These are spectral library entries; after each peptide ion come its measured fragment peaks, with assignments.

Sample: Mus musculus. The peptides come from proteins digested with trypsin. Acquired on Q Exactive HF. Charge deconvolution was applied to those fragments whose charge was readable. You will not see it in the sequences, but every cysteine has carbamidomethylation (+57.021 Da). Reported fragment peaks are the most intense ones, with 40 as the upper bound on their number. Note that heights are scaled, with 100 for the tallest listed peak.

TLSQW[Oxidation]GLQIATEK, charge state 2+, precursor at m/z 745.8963
187.145(100.0) <a(2)>
415.235(45.8)
859.491(43.2) <y(8)>
215.140(42.5) <b(2)>
129.103(30.8) <y(1)-H2O>
528.320(29.2)
377.204(27.0) <y(3)>
147.113(26.3) <y(1)>
216.099(24.5) <internal SQ>
448.242(21.2) <y(4)>
268.166(20.9)
244.166(18.5)
197.129(17.5) <b(2)-H2O>
1061.567(17.0) <y(9)>
387.240(16.8)
136.076(15.9)
159.092(15.9) <imm(W)>
130.087(14.9) <y(1)-NH3>
599.356(14.8)
689.385(14.3) <y(6)>
905.417(14.0)
169.134(14.0)
331.235(13.6)
120.081(13.0)
500.324(12.7)
478.304(12.7)
1043.554(11.4) <b(9)>
101.072(11.0) <imm(Q)>
276.156(10.8) <y(2)>
173.129(10.2)
549.341(9.3)
332.197(9.0)
199.108(8.2)
561.326(7.1) <y(5)>
105.067(5.8)
298.141(5.6)
175.087(5.3)
301.188(5.3)
102.056(4.8) <imm(E)>
200.140(4.7)
Assignment confidence: 90%